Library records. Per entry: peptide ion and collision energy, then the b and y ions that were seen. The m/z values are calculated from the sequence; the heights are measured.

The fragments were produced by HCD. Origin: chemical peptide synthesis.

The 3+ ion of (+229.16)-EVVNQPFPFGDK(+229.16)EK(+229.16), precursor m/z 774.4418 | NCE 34
359.21 : 60 (b1+), 376.28 : 28 (y1+), 431.79 : 90 (y3++), 458.28 : 71 (b2+), 489.31 : 7 (y4++), 505.32 : 11 (y2+),
517.82 : 15 (y5++), 557.35 : 63 (b3+), 591.35 : 3 (y6++), 639.88 : 100 (y7++), 671.39 : 54 (b4+), 713.41 : 9 (y8++),
761.94 : 59 (y9++), 799.45 : 90 (b5+), 825.97 : 2 (y10++), 862.58 : 15 (y3+), 882.99 : 10 (y11++), 896.50 : 3 (b6+),
909.00 : 2 (b12++), 932.52 : 7 (y12++), 973.52 : 4 (b13++), 977.60 : 3 (y4+), 982.06 : 5 (y13++), 1034.62 : 11 (y5+),
1043.57 : 14 (b7+), 1181.69 : 7 (y6+), 1278.75 : 35 (y7+), 1287.69 : 1 (b9+), 1425.81 : 3 (y8+), 1459.74 : 3 (b11+),
1522.87 : 5 (y9+)

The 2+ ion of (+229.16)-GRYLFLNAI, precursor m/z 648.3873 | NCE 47
132.10 : 78 (y1+), 203.14 : 44 (y2+), 287.19 : 22 (b1+), 360.22 : 74 (b4++), 433.76 : 100 (b5++), 443.29 : 59 (b2+),
490.30 : 44 (b6++), 547.32 : 44 (b7++), 606.36 : 26 (b3+), 719.44 : 48 (b4+), 866.51 : 48 (b5+), 979.59 : 11 (b6+),
1093.64 : 15 (b7+)

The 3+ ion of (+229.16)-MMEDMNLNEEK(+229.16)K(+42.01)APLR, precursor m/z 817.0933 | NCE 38
175.12 : 91 (y1+), 288.20 : 8 (y2+), 361.21 : 71 (b1+), 385.26 : 39 (y3+), 456.29 : 35 (y4+), 492.25 : 30 (b2+),
492.33 : 22 (y6++), 556.85 : 20 (y7++), 621.29 : 22 (b3+), 626.40 : 21 (y5+), 678.40 : 15 (y9++), 734.94 : 12 (y10++),
736.32 : 100 (b4+), 857.48 : 40 (y12++), 867.36 : 37 (b5+), 912.44 : 10 (b11++), 914.99 : 17 (y13++), 981.40 : 40 (b6+),
997.49 : 9 (b12++), 1033.01 : 16 (b13++), 1045.03 : 16 (y15++), 1094.49 : 12 (b7+), 1112.70 : 12 (y7+), 1138.08 : 23 (b15++),
1241.74 : 9 (y8+)

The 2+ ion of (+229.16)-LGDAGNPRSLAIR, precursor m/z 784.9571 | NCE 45
175.12 : 100 (y1+), 288.20 : 6 (y2+), 343.25 : 26 (b1+), 359.24 : 10 (y3+), 400.28 : 13 (b2+), 406.76 : 4 (y7++),
472.32 : 11 (y4+), 492.29 : 2 (y9++), 505.78 : 5 (b8++), 515.30 : 76 (b3+), 527.81 : 19 (y10++), 559.36 : 21 (y5+),
586.34 : 15 (b4+), 605.84 : 2 (b10++), 641.36 : 3 (b11++), 643.36 : 25 (b5+), 697.90 : 3 (b12++), 757.40 : 66 (b6+),
812.51 : 4 (y7+), 854.46 : 5 (b7+), 1010.56 : 3 (b8+), 1054.61 : 9 (y10+), 1097.59 : 3 (b9+), 1210.67 : 9 (b10+),
1226.66 : 2 (y12+)

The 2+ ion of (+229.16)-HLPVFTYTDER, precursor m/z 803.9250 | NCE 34
175.12 : 20 (y1+), 304.16 : 93 (y2+), 367.23 : 100 (b1+), 419.19 : 2 (y3+), 462.78 : 1 (b6++), 480.31 : 80 (b2+),
520.24 : 2 (y4+), 577.37 : 2 (b3+), 652.35 : 1 (b9++), 676.43 : 8 (b4+), 683.30 : 2 (y5+), 784.35 : 4 (y6+),
823.50 : 6 (b5+), 924.55 : 3 (b6+), 931.42 : 6 (y7+), 1030.48 : 3 (y8+), 1087.61 : 2 (b7+), 1127.54 : 81 (y9+),
1240.62 : 26 (y10+), 1303.69 : 17 (b9+), 1432.73 : 3 (b10+)

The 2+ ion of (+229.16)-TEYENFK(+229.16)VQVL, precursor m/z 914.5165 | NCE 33
132.10 : 2 (y1+), 231.17 : 3 (y2+), 331.22 : 10 (b1+), 359.23 : 2 (y3+), 460.26 : 18 (b2+), 623.32 : 8 (b3+),
685.87 : 47 (b7++), 735.41 : 44 (b8++), 752.37 : 11 (b4+), 799.43 : 100 (b9++), 815.56 : 9 (y5+), 848.97 : 67 (b10++),
866.41 : 6 (b5+), 962.62 : 3 (y6+), 1013.48 : 6 (b6+), 1076.67 : 8 (y7+), 1205.71 : 3 (y8+), 1370.74 : 2 (b7+),
1497.82 : 5 (y10+)